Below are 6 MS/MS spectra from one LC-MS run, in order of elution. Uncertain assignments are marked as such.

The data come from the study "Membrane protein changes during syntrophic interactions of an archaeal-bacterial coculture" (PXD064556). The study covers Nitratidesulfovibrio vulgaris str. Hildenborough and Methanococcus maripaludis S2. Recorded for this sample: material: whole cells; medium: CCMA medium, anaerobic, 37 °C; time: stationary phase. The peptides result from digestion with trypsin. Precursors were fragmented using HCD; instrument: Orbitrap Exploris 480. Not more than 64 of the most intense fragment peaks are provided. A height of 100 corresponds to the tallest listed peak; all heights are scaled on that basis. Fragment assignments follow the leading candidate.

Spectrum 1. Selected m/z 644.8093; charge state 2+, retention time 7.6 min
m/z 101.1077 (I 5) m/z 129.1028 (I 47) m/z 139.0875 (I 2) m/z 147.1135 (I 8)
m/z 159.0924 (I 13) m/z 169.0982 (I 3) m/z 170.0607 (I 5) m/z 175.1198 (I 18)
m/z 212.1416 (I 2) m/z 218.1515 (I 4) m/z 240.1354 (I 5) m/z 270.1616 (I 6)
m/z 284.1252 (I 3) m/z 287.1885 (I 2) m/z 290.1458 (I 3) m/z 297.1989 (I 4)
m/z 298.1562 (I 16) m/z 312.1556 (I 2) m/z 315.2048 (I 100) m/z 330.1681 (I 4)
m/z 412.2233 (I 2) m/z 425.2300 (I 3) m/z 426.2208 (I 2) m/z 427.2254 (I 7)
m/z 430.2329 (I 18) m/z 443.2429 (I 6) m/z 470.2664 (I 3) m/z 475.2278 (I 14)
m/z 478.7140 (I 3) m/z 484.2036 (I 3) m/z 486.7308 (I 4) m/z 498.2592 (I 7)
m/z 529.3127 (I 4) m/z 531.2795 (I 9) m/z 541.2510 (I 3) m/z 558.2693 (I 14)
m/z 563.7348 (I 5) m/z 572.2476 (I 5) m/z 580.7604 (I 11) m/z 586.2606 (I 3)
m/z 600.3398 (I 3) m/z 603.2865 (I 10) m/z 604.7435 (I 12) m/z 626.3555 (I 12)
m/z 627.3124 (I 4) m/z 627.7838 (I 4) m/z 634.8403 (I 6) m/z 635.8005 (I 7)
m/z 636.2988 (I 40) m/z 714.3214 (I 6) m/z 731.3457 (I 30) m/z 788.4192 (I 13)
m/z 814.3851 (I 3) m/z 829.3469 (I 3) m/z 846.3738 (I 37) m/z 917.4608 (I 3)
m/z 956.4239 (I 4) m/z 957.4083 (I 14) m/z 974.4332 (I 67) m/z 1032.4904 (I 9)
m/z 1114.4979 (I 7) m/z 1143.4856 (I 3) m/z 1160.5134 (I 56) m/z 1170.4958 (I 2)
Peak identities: 101.1077 (a1) | 159.0924 (imm. W) | 175.1198 (y1) | 287.1885 (a2) | 290.1458 (y2) | 298.1562 (b2-17) | 425.2300 (b3-18) | 443.2429 (b3) | 475.2278 (y4) | 478.7140 (y8-18^2+) | 558.2693 (b4) | 572.2476 (y9-17^2+) | 580.7604 (y9^2+) | 586.2606 (y5-17) | 603.2865 (y5) | 635.8005 (parent-18^2+) | 636.2988 (parent-17^2+) | 714.3214 (y6-17) | 731.3457 (y6) | 814.3851 (b6) | 829.3469 (y7-17) | 846.3738 (y7) | 956.4239 (y8-18) | 957.4083 (y8-17) | 974.4332 (y8) | 1114.4979 (b9) | 1143.4856 (y9-17) | 1160.5134 (y9)
Candidate peptides:
- KWQDQQGQDR - 99%
Elemental formula: C53H81N19O19
Precursor error: +6.5 ppm
Protein's organism: Nitratidesulfovibrio vulgaris
Order not shown by the fragments: G7-Q8

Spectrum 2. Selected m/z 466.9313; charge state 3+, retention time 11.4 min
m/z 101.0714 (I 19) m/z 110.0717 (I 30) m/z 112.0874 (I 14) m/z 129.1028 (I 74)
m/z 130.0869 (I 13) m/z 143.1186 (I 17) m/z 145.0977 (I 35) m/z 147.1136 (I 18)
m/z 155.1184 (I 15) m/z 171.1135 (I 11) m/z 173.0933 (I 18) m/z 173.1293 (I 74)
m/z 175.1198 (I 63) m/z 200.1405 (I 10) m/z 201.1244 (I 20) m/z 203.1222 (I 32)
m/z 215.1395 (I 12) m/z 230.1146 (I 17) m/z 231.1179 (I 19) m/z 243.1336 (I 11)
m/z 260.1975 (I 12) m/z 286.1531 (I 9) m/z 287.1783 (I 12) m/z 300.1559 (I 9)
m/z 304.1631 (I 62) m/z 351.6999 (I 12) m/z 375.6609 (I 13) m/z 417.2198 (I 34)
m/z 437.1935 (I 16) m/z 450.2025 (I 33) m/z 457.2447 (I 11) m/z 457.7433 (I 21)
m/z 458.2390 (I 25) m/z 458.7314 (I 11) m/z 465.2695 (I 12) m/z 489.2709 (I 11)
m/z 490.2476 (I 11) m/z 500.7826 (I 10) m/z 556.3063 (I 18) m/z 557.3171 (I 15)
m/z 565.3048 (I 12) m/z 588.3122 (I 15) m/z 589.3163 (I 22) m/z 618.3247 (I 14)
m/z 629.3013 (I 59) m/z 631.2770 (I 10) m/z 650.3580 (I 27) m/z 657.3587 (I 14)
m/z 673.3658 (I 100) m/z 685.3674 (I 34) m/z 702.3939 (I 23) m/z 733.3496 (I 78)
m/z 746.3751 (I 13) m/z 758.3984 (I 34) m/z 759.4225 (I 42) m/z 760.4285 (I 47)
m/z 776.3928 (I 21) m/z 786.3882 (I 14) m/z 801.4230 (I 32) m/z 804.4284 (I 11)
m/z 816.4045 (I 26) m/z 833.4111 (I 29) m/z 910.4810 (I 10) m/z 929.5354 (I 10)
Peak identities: 101.0714 (imm. Q) | 112.0874 (imm. R-17) | 175.1198 (y1) | 556.3063 (b6) | 565.3048 (y11^2+) | 650.3580 (y13^2+)
Candidate peptides:
- VVAATNADLAQAVR - 60%
- other - 40%

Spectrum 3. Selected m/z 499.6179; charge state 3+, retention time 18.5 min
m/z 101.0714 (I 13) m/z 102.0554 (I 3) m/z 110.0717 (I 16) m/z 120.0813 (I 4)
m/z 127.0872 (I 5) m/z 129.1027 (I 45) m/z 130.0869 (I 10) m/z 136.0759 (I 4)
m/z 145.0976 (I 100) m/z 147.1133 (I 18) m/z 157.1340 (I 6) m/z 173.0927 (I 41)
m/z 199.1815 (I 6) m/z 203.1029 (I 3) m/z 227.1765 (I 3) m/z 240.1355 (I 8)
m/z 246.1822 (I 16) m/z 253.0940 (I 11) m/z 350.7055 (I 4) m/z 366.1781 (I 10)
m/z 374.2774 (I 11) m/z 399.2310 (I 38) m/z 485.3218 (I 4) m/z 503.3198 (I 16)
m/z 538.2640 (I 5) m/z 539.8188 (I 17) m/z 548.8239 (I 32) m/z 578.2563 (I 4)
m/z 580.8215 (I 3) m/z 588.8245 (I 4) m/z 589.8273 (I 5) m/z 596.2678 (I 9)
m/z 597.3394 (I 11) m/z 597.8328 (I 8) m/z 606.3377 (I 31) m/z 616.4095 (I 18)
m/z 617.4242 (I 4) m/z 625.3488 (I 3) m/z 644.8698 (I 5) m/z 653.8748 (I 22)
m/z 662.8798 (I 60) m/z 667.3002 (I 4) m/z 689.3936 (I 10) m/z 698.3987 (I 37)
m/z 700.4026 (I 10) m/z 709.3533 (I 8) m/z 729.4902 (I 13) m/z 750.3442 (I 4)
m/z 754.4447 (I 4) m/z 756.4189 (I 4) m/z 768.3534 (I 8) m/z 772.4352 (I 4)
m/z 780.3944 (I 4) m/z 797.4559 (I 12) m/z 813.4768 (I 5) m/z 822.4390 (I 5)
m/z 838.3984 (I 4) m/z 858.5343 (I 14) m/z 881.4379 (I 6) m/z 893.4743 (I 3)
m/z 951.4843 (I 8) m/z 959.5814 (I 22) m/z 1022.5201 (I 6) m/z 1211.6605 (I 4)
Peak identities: 102.0554 (imm. E) | 110.0717 (imm. H) | 129.1027 (y1-18) | 130.0869 (y1-17) | 145.0976 (a2) | 147.1133 (y1) | 173.0927 (b2) | 199.1815 (internal LL-28) | 227.1765 (internal LL) | 246.1822 (y2) | 253.0940 (internal DH) | 366.1781 (internal IDH) | 374.2774 (y3) | 503.3198 (y4) | 538.2640 (b5) | 539.8188 (y9-18^2+) | 548.8239 (y9^2+) | 606.3377 (y10^2+) | 616.4095 (y5) | 653.8748 (y11-18^2+) | 662.8798 (y11^2+) | 689.3936 (y12-18^2+) | 698.3987 (y12^2+) | 729.4902 (y6) | 750.3442 (b7-18) | 768.3534 (b7) | 858.5343 (y7) | 881.4379 (b8) | 959.5814 (y8) | 1211.6605 (y10)
Candidate peptides:
- TAIDHTELLEKVK - 99%
Elemental formula: C66H113N17O22
Precursor error: +4.8 ppm
Protein's organism: Methanococcus maripaludis
Order not shown by the fragments: none

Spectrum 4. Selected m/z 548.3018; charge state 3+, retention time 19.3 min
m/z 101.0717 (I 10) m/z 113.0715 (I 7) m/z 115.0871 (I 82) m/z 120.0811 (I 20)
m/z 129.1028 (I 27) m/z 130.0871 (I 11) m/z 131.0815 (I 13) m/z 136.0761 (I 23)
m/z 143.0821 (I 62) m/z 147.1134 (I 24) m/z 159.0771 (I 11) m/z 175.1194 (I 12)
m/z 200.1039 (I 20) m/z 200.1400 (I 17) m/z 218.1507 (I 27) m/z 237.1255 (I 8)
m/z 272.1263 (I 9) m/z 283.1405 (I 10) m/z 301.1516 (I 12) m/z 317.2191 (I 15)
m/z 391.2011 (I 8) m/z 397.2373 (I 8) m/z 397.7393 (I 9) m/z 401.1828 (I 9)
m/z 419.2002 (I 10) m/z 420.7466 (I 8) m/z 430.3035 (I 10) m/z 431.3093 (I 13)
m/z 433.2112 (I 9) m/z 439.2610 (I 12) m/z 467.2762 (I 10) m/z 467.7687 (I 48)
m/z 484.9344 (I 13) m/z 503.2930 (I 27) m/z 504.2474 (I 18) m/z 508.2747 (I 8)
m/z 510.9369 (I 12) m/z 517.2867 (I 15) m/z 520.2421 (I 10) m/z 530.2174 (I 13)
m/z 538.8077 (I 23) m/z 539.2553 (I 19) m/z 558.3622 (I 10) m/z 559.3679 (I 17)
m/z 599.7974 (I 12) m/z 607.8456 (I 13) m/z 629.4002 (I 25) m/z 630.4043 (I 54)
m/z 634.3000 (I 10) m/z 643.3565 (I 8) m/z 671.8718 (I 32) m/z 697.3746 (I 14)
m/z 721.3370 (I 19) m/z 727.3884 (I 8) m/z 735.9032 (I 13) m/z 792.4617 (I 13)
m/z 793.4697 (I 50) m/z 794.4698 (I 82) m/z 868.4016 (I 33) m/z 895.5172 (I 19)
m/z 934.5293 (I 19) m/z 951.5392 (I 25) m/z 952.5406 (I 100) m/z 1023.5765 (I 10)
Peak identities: 101.0717 (imm. Q) | 120.0811 (imm. F) | 175.1194 (y1) | 283.1405 (b3-18) | 301.1516 (b3) | 420.7466 (y8^2+) | 539.2553 (b7-18) | 607.8456 (y12^2+) | 643.3565 (y13^2+) | 671.8718 (y14^2+) | 727.3884 (y15-17^2+) | 735.9032 (y15^2+)
Candidate peptides:
- TAQGAGAFVPQAVGGRR - 90%
Elemental formula: C70H115N25O21
Precursor error: +8.3 ppm
Protein's organism: Methanococcus maripaludis
Order not shown by the fragments: T1-A2, G6-V9, P10-R16
Probably co-isolated: AAGTYAQLVAK/2 at m/z 546.81, with 143.0821 (b2) | 147.1134 (y1) | 200.1039 (b3) | 218.1507 (y2) | 317.2191 (y3) | 430.3035 (y4) | 558.3622 (y5) | 629.4002 (y6) | 792.4617 (y7)

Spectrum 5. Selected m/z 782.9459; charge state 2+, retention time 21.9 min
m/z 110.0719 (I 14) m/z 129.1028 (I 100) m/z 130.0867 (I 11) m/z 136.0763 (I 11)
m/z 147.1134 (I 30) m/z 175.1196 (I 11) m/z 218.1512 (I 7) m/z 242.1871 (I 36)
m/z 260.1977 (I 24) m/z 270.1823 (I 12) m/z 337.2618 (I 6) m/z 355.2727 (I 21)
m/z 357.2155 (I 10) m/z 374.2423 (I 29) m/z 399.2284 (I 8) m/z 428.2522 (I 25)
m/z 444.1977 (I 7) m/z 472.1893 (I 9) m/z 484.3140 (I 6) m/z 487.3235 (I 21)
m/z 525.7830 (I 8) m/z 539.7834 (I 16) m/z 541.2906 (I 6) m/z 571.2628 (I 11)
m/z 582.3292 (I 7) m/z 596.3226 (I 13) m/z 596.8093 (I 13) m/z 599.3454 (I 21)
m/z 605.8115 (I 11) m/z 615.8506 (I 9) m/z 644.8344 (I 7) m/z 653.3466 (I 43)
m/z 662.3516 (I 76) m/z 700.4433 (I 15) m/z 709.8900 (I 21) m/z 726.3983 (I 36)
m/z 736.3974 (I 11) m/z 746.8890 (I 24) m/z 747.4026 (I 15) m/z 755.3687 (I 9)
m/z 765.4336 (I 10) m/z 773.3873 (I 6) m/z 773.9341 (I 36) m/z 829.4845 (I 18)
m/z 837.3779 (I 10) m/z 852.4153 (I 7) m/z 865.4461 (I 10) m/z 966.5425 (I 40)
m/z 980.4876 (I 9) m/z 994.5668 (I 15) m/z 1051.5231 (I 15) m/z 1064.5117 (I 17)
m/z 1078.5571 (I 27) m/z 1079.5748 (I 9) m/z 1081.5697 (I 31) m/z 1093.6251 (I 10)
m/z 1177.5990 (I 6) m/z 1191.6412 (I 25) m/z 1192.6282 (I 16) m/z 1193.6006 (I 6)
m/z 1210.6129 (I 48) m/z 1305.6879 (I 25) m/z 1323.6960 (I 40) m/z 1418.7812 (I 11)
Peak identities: 110.0719 (imm. H) | 129.1028 (y1-18) | 130.0867 (y1-17) | 147.1134 (y1) | 242.1871 (b2) | 260.1977 (y2) | 337.2618 (b3-18) | 355.2727 (b3) | 357.2155 (y3-17) | 374.2423 (y3) | 484.3140 (b4) | 487.3235 (y4) | 539.7834 (b9^2+) | 541.2906 (y9^2+) | 596.3226 (b10^2+) | 596.8093 (y10-18^2+) | 599.3454 (b5) | 605.8115 (y10^2+) | 644.8344 (b11-17^2+) | 653.3466 (b11^2+) | 662.3516 (y11^2+) | 700.4433 (y6) | 709.8900 (b12^2+) | 726.3983 (y12^2+) | 736.3974 (b6) | 773.9341 (parent-18^2+) | 829.4845 (y7) | 865.4461 (b7) | 966.5425 (y8) | 1078.5571 (b9) | 1081.5697 (y9) | 1191.6412 (b10) | 1210.6129 (y10) | 1305.6879 (b11) | 1323.6960 (y11) | 1418.7812 (b12)
Candidate peptides:
- LKIEDHENVLNLK - 99%
Elemental formula: C69H117N19O22
Precursor error: +9.7 ppm
Protein's organism: Methanococcus maripaludis
Order not shown by the fragments: N8-V9

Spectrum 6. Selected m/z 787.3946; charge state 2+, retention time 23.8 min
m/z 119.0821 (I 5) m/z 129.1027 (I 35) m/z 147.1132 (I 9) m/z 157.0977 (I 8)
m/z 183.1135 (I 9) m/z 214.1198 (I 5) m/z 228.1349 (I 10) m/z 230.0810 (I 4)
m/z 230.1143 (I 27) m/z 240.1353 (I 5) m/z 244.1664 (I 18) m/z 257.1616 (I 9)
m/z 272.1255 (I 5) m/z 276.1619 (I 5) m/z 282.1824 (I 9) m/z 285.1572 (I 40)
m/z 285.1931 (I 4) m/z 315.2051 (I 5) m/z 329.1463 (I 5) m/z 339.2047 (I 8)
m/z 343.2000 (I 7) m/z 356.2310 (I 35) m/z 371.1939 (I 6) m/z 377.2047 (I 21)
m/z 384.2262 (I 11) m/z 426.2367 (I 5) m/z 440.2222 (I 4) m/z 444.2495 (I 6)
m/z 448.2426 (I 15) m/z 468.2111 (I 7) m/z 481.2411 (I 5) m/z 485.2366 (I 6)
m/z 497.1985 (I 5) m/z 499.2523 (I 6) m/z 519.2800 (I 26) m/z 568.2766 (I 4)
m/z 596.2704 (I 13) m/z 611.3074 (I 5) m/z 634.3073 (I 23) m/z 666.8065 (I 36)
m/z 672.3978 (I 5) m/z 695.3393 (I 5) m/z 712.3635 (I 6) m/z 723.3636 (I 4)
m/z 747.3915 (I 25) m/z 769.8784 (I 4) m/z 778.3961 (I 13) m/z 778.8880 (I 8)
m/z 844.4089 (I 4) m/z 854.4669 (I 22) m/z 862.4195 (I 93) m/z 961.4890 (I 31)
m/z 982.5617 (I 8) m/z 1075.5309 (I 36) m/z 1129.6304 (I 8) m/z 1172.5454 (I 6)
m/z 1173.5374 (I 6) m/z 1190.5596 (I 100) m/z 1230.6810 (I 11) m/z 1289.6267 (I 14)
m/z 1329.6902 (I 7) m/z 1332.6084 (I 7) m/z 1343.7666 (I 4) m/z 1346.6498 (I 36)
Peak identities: 129.1027 (y1-18) | 147.1132 (y1) | 157.0977 (internal GV) | 214.1198 (internal NV) | 228.1349 (b3) | 257.1616 (a4) | 272.1255 (internal GVD) | 285.1572 (b4) | 329.1463 (internal VDN) | 356.2310 (a5) | 371.1939 (internal VGVD) | 377.2047 (y3) | 384.2262 (b5) | 448.2426 (y4) | 499.2523 (b6) | 519.2800 (y5) | 596.2704 (b7-17) | 634.3073 (y6) | 695.3393 (b8-17) | 712.3635 (b8) | 723.3636 (y14^2+) | 747.3915 (y7) | 844.4089 (y8-18) | 862.4195 (y8) | 961.4890 (y9) | 1075.5309 (y10) | 1172.5454 (y11-18) | 1173.5374 (y11-17) | 1190.5596 (y11) | 1289.6267 (y12) | 1346.6498 (y13)
Candidate peptides:
- AGVGVDNVDLDAATEK - 99%
Elemental formula: C65H108N18O27
Precursor error: +7.3 ppm
Protein's organism: Methanococcus maripaludis
Order not shown by the fragments: A1-G2, T14-E15
Probably co-isolated: TQITFKPIEAEAPK/2 at m/z 786.94, with 230.1143 (b2) | 244.1664 (y2) | 315.2051 (y3) | 343.2000 (b3) | 444.2495 (b4) | 854.4669 (y8) | 982.5617 (y9) | 1129.6304 (b10) | 1230.6810 (y11) | 1343.7666 (y12)